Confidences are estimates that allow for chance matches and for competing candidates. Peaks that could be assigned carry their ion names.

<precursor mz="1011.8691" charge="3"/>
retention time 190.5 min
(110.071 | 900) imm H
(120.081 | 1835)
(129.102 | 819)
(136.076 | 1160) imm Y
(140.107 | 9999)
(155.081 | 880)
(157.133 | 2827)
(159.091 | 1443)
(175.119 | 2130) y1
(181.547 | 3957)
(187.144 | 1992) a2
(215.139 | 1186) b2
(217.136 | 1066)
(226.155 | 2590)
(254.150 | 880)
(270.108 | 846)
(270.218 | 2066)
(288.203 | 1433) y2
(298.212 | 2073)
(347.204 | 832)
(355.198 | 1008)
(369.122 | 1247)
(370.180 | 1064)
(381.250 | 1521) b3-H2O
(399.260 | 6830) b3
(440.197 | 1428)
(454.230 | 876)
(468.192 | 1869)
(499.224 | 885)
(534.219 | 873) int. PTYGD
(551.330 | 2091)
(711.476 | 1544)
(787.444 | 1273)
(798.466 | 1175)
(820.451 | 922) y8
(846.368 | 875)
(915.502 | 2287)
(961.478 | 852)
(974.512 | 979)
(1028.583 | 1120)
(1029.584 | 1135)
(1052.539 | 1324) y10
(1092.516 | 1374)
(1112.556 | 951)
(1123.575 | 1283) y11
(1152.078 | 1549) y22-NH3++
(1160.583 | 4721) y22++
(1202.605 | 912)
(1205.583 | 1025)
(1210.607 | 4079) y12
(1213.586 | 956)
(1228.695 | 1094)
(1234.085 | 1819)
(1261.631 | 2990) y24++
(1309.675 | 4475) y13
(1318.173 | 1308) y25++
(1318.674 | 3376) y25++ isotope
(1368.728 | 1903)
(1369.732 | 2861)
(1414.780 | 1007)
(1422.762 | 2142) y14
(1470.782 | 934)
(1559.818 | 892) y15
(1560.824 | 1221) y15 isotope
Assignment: TLK[+56.0262]LTTPTYGDLNHLVSATMSGVTTSLR (0.40) or none of these (0.60)
Observed mass: 3032.585 Da

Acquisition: Organisms in this study: Escherichia coli and Homo sapiens. The enzyme used for digestion was trypsin. The fragmentation method was HCD, and the measurements were made on Orbitrap Eclipse.